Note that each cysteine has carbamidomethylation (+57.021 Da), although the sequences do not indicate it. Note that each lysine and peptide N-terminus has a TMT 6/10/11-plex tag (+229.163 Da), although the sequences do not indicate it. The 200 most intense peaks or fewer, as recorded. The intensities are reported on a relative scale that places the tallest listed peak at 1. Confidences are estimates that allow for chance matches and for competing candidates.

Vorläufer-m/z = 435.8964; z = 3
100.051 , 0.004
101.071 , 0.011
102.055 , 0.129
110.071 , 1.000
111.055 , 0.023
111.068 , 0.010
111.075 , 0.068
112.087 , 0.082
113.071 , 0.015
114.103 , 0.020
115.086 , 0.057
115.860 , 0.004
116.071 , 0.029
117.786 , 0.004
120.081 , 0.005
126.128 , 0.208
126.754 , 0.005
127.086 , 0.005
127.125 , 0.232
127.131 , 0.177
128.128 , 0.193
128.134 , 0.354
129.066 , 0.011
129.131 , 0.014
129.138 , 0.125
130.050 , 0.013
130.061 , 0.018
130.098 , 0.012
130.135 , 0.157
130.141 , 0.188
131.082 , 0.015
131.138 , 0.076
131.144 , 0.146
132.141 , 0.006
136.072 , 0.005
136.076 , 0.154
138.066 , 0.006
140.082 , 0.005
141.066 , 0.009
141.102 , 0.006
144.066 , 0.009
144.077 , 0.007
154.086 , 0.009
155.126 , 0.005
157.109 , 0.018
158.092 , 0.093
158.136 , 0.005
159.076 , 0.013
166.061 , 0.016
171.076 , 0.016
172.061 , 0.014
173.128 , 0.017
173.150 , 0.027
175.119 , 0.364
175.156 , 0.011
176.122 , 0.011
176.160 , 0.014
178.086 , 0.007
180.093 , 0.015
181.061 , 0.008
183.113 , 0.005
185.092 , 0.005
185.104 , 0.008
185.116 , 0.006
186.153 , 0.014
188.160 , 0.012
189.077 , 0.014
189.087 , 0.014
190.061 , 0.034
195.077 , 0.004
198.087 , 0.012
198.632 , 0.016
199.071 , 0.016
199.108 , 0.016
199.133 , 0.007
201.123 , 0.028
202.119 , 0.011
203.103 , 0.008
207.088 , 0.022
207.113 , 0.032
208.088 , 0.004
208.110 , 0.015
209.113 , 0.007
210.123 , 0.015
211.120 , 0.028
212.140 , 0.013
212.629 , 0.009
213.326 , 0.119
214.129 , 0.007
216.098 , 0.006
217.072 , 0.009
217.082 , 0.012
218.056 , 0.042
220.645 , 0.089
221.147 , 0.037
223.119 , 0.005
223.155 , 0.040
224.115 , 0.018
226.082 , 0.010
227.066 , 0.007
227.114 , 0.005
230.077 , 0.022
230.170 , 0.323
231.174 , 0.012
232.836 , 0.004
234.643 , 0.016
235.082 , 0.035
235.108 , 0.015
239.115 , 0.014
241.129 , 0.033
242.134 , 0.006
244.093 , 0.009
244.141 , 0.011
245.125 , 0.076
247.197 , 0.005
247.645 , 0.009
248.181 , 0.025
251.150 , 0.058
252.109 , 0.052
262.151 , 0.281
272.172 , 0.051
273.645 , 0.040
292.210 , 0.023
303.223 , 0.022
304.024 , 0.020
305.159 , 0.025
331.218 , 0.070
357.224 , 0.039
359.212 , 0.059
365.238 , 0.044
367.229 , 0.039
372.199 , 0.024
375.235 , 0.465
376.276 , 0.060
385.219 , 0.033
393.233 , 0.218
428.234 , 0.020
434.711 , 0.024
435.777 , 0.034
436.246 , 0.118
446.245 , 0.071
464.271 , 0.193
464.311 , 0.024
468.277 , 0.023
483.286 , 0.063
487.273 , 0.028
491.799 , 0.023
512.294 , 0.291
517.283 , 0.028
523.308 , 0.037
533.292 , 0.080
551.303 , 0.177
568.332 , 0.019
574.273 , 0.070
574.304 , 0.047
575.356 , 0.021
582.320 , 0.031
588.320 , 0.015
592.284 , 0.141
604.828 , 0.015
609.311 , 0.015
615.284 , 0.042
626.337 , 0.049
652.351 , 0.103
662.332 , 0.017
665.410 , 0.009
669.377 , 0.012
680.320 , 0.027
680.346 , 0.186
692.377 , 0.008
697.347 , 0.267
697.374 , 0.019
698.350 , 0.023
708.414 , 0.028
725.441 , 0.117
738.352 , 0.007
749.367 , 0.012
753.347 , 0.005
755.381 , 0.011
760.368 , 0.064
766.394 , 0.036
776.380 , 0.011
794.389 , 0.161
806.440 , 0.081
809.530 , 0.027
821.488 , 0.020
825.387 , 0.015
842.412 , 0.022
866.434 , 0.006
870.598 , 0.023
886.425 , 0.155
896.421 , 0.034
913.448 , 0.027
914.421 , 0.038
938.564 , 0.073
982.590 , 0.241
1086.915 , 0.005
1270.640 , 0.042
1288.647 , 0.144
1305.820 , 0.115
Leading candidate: YASENHLSR
Certainty: 99%
Mods: only the fixed ones; Calculated monoisotopic mass: 1304.6676 Da; Error: -0.2 ppm; Explained intensity: 64%; Cleavages seen: 8 of 8; Source protein: Transmembrane 4 L6 family member 1 (TM4SF1, P30408); Location: 37-45; Protein's organism: Homo sapiens; Measured neutral mass: 1304.667 Da; Residues whose order the peaks leave open: none
Assigned peaks: 110.071 imm. H, 375.235 y3, 175.119 y1, 128.134 reporter ion, 230.170 whole tag, 512.294 y4, 262.151 y2, 127.125 reporter ion, 393.233 b1, 126.128 reporter ion, 464.271 b2, 128.128 reporter ion, 130.141 reporter ion, 680.346 b4, 127.131 reporter ion, 551.303 b3, 794.389 b5, 130.135 reporter ion, 136.076 imm. Y, 131.144 reporter ion, 102.055 imm. E, 129.138 reporter ion, 652.351 a4, 158.092 y1-NH3, 112.087 imm. R-NH3, 533.292 b3-H2O, 245.125 y2-NH3, 131.138 reporter ion, 111.075 imm. H isotope, 251.150 int(HL), 252.109 int(NH), 626.337 y5, 365.238 a1, 223.155 int(HL-CO), 357.224 y3-H2O, 914.421 b6-NH3, 523.308 a3, 766.394 a5, 896.421 y8-NH3, 201.123 int(LS), 913.448 y8, 305.159 y5-NH3^2, 842.412 y7, 157.109 y1-H2O, 224.115 int(NH-CO), 662.332 b4-H2O, 173.128 int(LS-CO), 199.071 int(SE-H2O), 825.387 y7-NH3, 609.311 y5-NH3, 131.082 int(AS-CO), 189.087 int(SE-CO), 129.131 reporter ion, 159.076 int(AS), 217.082 int(SE), 231.174 whole tag isotope, 776.380 b5-H2O, 755.381 y6, 244.141 y2-H2O, 176.122 y1 isotope, 226.082 int(EN-H2O), 247.645 y4-H2O^2, 141.066 int(AS-H2O), 244.093 int(EN), 738.352 y6-NH3, 216.098 int(EN-CO), 132.141 reporter ion isotope, 183.113 int(LS-H2O)

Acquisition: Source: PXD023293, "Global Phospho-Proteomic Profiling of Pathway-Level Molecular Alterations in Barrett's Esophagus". The sample comes from Homo sapiens. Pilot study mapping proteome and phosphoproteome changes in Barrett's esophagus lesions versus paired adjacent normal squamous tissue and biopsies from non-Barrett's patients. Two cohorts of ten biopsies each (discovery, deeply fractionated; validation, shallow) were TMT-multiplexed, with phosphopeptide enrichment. Peptides were produced with trypsin as the protease. Tandem mass spectra were obtained on Q Exactive HF-X. Processing: isotope clusters collapsed and converted to charge 1; other peaks left as measured.